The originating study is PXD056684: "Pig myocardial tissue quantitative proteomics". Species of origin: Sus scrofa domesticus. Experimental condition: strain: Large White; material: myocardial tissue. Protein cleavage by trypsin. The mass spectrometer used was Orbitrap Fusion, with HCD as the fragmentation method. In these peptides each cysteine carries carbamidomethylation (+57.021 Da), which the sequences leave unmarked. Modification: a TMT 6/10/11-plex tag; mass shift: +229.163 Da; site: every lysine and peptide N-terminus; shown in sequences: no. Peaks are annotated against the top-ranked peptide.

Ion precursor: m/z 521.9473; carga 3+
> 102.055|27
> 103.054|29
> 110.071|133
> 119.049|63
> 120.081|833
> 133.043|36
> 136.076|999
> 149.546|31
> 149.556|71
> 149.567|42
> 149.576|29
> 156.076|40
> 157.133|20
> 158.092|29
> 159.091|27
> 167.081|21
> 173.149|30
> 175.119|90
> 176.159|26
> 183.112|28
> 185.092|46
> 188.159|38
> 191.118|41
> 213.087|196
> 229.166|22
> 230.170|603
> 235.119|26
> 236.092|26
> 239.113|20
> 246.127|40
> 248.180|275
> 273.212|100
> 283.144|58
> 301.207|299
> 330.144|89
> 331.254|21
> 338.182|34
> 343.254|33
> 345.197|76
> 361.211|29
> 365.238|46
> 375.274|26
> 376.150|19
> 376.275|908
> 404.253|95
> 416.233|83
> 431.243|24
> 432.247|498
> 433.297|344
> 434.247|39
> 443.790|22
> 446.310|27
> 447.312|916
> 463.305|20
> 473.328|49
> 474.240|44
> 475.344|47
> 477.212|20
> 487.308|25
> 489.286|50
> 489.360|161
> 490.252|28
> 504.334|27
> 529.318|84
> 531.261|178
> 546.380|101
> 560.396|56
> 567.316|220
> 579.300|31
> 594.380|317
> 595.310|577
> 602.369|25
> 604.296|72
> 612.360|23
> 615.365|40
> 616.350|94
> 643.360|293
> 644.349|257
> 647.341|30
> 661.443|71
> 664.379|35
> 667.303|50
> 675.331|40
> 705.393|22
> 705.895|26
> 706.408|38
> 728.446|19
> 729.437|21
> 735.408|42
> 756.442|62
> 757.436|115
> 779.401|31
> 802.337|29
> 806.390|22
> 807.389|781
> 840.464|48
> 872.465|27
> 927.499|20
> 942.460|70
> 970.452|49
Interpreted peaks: 376.275 y1 | 447.312 y2 | 594.380 y3 | 872.465 y5 | 301.207 b1 | 432.247 b2 | 595.310 b3 | 807.389 b5 | 970.452 b6 | 273.212 a1 | 404.253 a2 | 567.316 a3 | 942.460 a6 | 185.092 int. PD-CO | 213.087 int. PD | 376.150 int. YPD | 120.081 immonium F | 136.076 immonium Y | 230.170 whole tag
Likeliest peptide: AMYPDYFAK
Posterior probability: 99%
Formula: C69[13C]8H112N12[15N]2O18S | Matched intensity: 62% | Cleavages seen: 8 of 8 | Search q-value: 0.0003 | Neutral mass: 1562.820 Da | Residues the ladder does not order: none